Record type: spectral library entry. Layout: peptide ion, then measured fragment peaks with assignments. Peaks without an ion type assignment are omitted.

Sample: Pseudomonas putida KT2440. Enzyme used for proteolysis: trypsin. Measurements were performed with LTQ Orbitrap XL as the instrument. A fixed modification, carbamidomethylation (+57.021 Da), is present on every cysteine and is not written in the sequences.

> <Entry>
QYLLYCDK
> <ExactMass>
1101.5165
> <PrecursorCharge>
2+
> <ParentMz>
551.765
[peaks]
86.097: 100 <Imm-L/I>
585.231: 46 <y4+>
542.758: 37 <precursor-H2O++>
698.316: 27 <y5+>
811.397: 22 <y6+>
422.170: 21 <y3+>
136.075: 15 <Imm-Y>
129.102: 15 <y1-H2O+>
264.133: 15 <a2+>
274.119: 14 <b2-H2O+>
500.283: 12 <b4-H2O+>
262.138: 9 <y2+>
147.112: 9 <y1+>
388.185: 6 <b3-NH3+>
84.081: 6 <Imm-K-NH3>
84.045: 5 <Imm-Q-NH3>
387.202: 5 <b3-H2O+>
130.086: 2 <y1-NH3+>
101.071: 2 <a1+>
Conf.: 99%

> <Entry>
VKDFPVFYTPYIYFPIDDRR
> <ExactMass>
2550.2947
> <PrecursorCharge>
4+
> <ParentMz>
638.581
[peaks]
727.874: 100 <y11++>
597.813: 30 <b10++>
331.219: 29 <y2+>
261.123: 24 <int(PY)>
679.347: 23 <b11++>
233.128: 18 <int(PY-CO)>
833.458: 16 <b7+>
541.272: 12 <y8++>
778.900: 10 <y12++ isotope>
374.206: 9 <int(PYI)>
485.585: 7 <y11+++>
778.398: 7 <y12++>
686.385: 7 <b6+>
446.246: 5 <y3+>
859.930: 3 <y13++>
771.408: 3 <y6+>
754.376: 3 <y6-NH3+>
Conf.: 99%

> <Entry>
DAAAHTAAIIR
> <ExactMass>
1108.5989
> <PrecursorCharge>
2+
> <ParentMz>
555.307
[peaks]
644.408: 100 <y6+>
258.109: 95 <b3+>
110.071: 93 <Imm-H>
187.071: 83 <b2+>
391.238: 82 <y7++>
86.097: 76 <Imm-L/I>
781.471: 59 <y7+>
382.232: 47 <y7-H2O++>
175.119: 45 <y1+>
546.303: 36 <precursor-H2O++>
543.358: 35 <y5+>
462.278: 19 <y9++>
417.751: 9 <y8-H2O++>
159.076: 9 <a2+>
852.506: 8 <y8+>
Conf.: 99%